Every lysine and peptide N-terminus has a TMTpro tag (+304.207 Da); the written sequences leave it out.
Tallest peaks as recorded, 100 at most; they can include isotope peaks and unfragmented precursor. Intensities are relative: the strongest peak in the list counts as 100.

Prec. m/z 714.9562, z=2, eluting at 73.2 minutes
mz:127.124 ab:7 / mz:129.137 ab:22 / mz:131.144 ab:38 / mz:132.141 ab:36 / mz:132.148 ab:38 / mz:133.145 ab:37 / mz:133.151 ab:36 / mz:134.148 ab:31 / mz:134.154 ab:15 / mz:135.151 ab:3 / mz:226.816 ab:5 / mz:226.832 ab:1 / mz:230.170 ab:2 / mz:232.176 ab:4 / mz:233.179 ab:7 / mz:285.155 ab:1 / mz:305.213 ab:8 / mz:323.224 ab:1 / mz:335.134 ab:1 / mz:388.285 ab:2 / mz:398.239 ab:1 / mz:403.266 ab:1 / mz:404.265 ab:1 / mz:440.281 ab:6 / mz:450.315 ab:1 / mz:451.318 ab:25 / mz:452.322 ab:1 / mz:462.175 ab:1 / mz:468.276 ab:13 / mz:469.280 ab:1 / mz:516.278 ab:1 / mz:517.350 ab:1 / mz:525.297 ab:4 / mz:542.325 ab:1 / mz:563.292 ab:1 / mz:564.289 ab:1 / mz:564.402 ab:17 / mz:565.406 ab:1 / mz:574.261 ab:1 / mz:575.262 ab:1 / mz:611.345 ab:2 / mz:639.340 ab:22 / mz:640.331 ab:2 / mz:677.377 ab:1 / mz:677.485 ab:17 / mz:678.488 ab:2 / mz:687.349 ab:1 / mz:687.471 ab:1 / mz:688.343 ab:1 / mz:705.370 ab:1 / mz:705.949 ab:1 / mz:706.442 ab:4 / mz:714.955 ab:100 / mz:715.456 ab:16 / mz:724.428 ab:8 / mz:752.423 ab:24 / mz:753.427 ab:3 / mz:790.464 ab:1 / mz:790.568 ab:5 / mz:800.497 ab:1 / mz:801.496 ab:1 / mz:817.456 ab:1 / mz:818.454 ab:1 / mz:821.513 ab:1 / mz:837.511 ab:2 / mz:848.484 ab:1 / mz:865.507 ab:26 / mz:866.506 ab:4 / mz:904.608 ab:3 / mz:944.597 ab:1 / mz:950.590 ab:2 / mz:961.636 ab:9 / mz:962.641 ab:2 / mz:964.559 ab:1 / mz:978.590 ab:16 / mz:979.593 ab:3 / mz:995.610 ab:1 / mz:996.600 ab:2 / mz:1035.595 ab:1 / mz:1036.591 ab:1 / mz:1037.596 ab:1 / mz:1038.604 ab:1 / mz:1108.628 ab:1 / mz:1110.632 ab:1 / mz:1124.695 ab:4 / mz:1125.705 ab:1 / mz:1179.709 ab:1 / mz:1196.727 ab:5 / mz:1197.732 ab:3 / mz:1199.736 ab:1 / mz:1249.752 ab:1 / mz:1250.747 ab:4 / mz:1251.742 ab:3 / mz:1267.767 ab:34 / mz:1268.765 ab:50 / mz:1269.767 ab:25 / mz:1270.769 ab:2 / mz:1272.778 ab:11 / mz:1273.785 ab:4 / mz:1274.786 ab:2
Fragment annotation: 451.318 = y1 | 564.402 = y2 | 677.485 = y3 | 790.568 = y4 | 904.608 = y5 | 961.636 = y6 | 468.276 = b1 | 525.297 = b2 | 639.340 = b3 | 752.423 = b4 | 865.507 = b5 | 978.590 = b6 | 944.597 = y6-NH3 | 848.484 = b5-NH3 | 440.281 = a1 | 611.345 = a3 | 724.428 = a4 | 837.511 = a5 | 950.590 = a6 | 705.949 = p-H2O++ | 706.442 = p-NH3++ | 714.955 = p++ | 285.155 = int. GNI | 398.239 = int. GNIL | 305.213 = cleaved tag | 127.124 = reporter ion | 129.137 = reporter ion | 131.144 = reporter ion | 132.141 = reporter ion | 132.148 = reporter ion | 133.145 = reporter ion | 133.151 = reporter ion | 134.148 = reporter ion | 134.154 = reporter ion | 135.151 = reporter ion | 452.322 = y1 iso1 | 469.280 = b1 iso1 | 565.406 = y2 iso1 | 678.488 = y3 iso1 | 715.456 = p++ iso1 | 753.427 = b4 iso1 | 866.506 = b5 iso1 | 962.641 = y6 iso1 | 979.593 = b6 iso1
Candidate peptides:
- YGNILLK: confident
Modified residues: only the fixed ones; Theoretical neutral mass: 1427.8997 Da; Precursor error: -1.3 ppm; Bond coverage: 6 of 6

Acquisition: Proteins were subjected to digestion with trypsin. Acquired on Orbitrap Fusion Lumos.